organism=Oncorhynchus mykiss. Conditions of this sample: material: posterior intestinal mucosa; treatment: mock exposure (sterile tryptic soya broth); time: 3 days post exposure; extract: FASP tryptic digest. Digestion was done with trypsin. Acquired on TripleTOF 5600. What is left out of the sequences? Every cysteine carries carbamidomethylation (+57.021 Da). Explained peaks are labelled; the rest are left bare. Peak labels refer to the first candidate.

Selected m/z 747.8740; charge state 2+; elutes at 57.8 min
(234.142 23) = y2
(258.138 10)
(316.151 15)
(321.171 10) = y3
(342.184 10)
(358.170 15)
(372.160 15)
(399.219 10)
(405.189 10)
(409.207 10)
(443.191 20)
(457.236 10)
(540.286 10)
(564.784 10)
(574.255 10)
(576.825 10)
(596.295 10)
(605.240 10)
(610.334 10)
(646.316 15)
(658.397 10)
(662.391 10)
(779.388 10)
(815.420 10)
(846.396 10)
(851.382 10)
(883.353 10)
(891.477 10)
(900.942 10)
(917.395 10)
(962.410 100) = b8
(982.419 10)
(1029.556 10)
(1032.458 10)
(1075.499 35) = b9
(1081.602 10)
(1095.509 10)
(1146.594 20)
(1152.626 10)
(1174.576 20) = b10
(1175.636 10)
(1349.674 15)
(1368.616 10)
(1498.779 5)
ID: SLRTEMEDLVSSK (probable)
Intensity explained: 31%
Backbone bonds with an ion: 4 of 12